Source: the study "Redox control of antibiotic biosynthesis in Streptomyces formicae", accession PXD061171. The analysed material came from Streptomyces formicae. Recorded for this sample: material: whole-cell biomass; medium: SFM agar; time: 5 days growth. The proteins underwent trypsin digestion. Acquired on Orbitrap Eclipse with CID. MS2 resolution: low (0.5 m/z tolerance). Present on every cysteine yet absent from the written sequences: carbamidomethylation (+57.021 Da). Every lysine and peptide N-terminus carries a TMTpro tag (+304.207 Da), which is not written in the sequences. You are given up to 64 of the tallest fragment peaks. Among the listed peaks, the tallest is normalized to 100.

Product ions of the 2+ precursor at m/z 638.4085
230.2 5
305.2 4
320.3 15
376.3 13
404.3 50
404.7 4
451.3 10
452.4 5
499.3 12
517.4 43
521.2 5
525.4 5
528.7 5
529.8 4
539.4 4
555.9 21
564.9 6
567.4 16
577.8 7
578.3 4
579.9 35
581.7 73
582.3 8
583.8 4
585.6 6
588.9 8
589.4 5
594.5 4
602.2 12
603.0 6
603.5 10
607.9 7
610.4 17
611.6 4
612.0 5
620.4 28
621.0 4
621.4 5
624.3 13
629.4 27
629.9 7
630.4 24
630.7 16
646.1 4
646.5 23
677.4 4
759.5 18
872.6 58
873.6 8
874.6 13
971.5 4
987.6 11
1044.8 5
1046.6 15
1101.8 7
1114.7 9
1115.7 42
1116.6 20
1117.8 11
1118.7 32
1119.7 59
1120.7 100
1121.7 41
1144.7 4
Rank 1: VLLPFLGGR - 0.99
Calculated monoisotopic mass: 1274.8035 Da
Mass error: -0.9 ppm
Cleavages seen: 7 of 8
Protein match: Malto-oligosyltrehalose synthase (KY5_6309c, A0A291QIH6)
Position in protein: 140-148
Observed mass: 1274.802 Da
Order not fixed by the main ion series: P4-F5
Interpreted peaks:
  646.5 y6
  759.5 y7
  872.6 y8
  404.3 b1
  517.4 b2
  874.6 b5
  987.6 b6
  1044.8 b7
  1101.8 b8
  499.3 b2-H2O
  376.3 a1
  873.6 y8 isotope